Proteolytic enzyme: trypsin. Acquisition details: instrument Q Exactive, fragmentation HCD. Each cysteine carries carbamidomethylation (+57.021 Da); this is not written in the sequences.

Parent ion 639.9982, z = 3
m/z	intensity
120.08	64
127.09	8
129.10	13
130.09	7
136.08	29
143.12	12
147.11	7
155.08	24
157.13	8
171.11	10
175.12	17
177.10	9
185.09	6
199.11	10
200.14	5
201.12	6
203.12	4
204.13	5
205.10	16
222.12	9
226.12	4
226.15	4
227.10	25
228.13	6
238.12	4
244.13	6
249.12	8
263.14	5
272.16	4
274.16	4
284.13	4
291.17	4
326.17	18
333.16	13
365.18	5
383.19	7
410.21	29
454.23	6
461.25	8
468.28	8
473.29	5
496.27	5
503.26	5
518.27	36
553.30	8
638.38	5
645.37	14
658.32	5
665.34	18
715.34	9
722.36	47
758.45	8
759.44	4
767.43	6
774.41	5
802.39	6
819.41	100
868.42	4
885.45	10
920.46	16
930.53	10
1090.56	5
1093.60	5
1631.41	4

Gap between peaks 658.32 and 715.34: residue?
The residue mass of glycine (G) is 57.02, which matches the gap of 57.02.

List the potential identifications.
1. FGQPEVGLGITPGFGGTQR (almost certain)

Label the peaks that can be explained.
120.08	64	immonium F
127.09	8	int(PG-CO)
129.10	13	?
130.09	7	?
136.08	29	?
143.12	12	int(GL-CO)
147.11	7	?
155.08	24	int(PG)
157.13	8	?
171.11	10	int(GL)
175.12	17	y1
177.10	9	a2
185.09	6	?
199.11	10	int(TP)
200.14	5	?
201.12	6	?
203.12	4	?
204.13	5	?
205.10	16	b2
222.12	9	y4-H2O²⁺
226.12	4	int(QP)
226.15	4	?
227.10	25	int(PE)
228.13	6	int(GLG)
238.12	4	?
244.13	6	?
249.12	8	?
263.14	5	?
272.16	4	int(GIT)
274.16	4	?
284.13	4	?
291.17	4	?
326.17	18	int(PEV)
333.16	13	b3
365.18	5	?
383.19	7	int(PEVG)
410.21	29	y8²⁺
454.23	6	int(QPEV)
461.25	8	y4
468.28	8	?
473.29	5	?
496.27	5	?
503.26	5	?
518.27	36	y5
553.30	8	int(PEVGLG)
638.38	5	?
645.37	14	?
658.32	5	b6
665.34	18	y6
715.34	9	b7
722.36	47	y7
758.45	8	?
759.44	4	?
767.43	6	?
774.41	5	?
802.39	6	y8-NH3
819.41	100	y8
868.42	4	b9-NH3
885.45	10	b9
920.46	16	y9
930.53	10	?
1090.56	5	y11
1093.60	5	?
1631.41	4	?